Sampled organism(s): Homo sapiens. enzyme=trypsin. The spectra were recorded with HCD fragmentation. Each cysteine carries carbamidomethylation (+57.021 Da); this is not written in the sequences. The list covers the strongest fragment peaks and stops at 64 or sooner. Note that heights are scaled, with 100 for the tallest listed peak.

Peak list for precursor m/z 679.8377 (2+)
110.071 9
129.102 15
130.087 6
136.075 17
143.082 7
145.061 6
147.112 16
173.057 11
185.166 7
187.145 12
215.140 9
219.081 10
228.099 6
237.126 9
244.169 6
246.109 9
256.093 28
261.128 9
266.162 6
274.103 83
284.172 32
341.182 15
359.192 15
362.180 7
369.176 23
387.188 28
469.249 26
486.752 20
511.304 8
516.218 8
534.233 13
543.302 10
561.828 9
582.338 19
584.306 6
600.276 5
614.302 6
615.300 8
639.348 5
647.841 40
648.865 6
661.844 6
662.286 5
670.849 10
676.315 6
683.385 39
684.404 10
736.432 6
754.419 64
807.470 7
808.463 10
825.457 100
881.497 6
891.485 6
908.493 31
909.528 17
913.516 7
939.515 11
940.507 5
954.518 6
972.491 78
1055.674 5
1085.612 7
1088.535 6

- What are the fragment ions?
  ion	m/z
y1 +K	147.112
y2 +H	284.172
y4 +GQ	469.249
y5 +L	582.338
y6 +T	683.385
y7 +A	754.419
y8 +A	825.457
y9 +M(+15.99)	972.491
y9^2+	486.752
y10^2+ +L	543.302
b2 +GD	173.057
b3 +T	274.103
b4 +L	387.188
y1-H2O	129.102
y1-NH3	130.087
y2-H2O	266.162
y9-CH4SO	908.493
b3-H2O	256.093
b4-H2O	369.176
b5-H2O	516.218
a2	145.061
a3	246.109
a4	359.192
prec-CH4SO^2+	647.841
AA internal	143.082
TL-CO internal	187.145
TL internal	215.140
M(+15.99)A internal	219.081
LM(+15.99) internal	261.128
Imm-H	110.071

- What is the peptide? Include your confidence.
  GDTLM(+15.99)AATLGQHK
Reliability: 0.99

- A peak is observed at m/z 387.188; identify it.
  The ion observed at m/z 387.188 is b4. It represents the first 4 residues (GDTL), charge 1+.